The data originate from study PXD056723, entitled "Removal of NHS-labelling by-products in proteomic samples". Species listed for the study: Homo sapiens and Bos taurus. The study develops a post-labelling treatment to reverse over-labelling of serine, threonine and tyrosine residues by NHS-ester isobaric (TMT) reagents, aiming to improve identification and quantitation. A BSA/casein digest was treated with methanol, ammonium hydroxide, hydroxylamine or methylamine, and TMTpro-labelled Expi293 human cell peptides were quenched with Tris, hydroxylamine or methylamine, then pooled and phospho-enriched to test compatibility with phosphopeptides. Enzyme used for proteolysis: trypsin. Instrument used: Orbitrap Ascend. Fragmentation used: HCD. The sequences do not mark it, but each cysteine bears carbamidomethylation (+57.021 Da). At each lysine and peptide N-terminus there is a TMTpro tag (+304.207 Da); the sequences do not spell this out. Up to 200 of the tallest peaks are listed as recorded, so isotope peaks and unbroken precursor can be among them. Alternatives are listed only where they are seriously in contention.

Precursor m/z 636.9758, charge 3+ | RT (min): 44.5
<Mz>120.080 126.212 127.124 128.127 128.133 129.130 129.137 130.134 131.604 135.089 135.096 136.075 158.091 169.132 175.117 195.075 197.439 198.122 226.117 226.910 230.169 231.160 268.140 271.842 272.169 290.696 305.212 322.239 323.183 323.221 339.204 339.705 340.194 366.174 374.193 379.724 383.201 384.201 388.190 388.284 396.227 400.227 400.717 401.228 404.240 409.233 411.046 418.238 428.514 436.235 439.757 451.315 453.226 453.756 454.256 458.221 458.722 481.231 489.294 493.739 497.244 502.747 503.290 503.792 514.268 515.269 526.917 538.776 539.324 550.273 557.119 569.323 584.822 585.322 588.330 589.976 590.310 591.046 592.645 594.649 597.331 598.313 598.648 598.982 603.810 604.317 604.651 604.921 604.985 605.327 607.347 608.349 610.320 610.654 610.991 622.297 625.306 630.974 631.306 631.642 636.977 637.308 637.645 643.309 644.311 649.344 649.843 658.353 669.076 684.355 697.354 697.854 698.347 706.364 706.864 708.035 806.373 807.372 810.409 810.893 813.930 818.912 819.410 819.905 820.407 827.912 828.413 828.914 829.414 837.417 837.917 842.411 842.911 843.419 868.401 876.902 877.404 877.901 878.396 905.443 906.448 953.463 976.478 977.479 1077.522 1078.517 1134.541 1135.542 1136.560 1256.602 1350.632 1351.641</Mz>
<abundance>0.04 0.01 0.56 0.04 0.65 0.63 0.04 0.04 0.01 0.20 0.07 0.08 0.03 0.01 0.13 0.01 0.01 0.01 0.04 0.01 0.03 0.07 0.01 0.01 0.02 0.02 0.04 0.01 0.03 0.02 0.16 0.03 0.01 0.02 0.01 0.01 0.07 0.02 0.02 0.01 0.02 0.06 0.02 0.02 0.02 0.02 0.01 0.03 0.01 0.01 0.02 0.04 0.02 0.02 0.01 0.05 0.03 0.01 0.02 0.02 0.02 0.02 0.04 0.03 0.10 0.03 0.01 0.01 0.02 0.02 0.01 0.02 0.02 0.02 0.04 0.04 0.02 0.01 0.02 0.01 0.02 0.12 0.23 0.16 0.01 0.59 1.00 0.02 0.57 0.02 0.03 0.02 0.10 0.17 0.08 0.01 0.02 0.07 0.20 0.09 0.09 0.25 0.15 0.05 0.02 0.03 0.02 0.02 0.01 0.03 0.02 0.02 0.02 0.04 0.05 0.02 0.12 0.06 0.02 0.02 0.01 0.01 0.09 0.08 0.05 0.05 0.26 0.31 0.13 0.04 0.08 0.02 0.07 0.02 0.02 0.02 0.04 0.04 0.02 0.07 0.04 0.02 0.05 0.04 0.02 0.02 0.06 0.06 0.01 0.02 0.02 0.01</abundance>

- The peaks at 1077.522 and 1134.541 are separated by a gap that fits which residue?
  The interval measures 57.019 and matches glycine (G), residue mass 57.021.

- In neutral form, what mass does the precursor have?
  The calculation (m/z − 1.00728) × 3 returns 1907.906 Da.

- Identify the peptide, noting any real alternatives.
  RFS[Phospho]GTAVYENPQR
Certainty: 0.99
Competing matches: n/a

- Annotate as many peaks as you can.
  175.117 y1+ +R, 400.227 y3+ +PQ, 514.268 y4+ +N, 643.309 y5+ +E, 806.373 y6+ +Y, 905.443 y7+ +V, 453.226 y7++, 976.478 y8+ +A, 1077.522 y9+ +T, 1134.541 y10+ +G, 231.160 b1++ +R, 388.190 b3++ +FS[Phospho], 502.747 b6++ +GTA, 158.091 y1-NH3+, 383.201 y3-NH3+, 497.244 y4-NH3+, 625.306 y5-H2O+, 1350.632 y12-H3PO4+, 339.204 b3-H3PO4++, 418.238 b5-H3PO4++, 458.221 b5-H2O++, 453.756 b6-H3PO4++, 493.739 b6-H2O++, 503.290 b7-H3PO4++, 584.822 b8-H3PO4++, 649.344 b9-H3PO4++, 706.364 b10-H3PO4++, 818.912 b12-H3PO4++, 604.317 prec-H3PO4+++, 630.974 prec-H2O+++, 631.306 prec-NH3+++, 636.977 prec+++, 120.080 immonium F, 136.075 immonium Y, 305.212 cleaved tag, 127.124 tag reporter, 128.127 tag reporter, 128.133 tag reporter, 129.130 tag reporter, 129.137 tag reporter, 130.134 tag reporter, 339.705 b3-H3PO4++ 13C, 384.201 y3-NH3+ 13C, 401.228 y3+ 13C, 454.256 b6-H3PO4++ 13C, 458.722 b5-H2O++ 13C, 503.792 b7-H3PO4++ 13C, 515.269 y4+ 13C, 585.322 b8-H3PO4++ 13C, 604.651 prec-H3PO4+++ 13C, 604.985 prec-H3PO4+++ 13C2, 631.642 prec-NH3+++ 13C, 644.311 y5+ 13C, 649.843 b9-H3PO4++ 13C, 706.864 b10-H3PO4++ 13C, 807.372 y6+ 13C, 906.448 y7+ 13C, 977.479 y8+ 13C, 1078.517 y9+ 13C, 1135.542 y10+ 13C, 1351.641 y12-H3PO4+ 13C

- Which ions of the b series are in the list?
  b1, b3 and b6.

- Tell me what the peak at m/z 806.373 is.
  The signal at m/z 806.373 corresponds to y6+, namely the last 6 residues (YENPQR), charge 1+.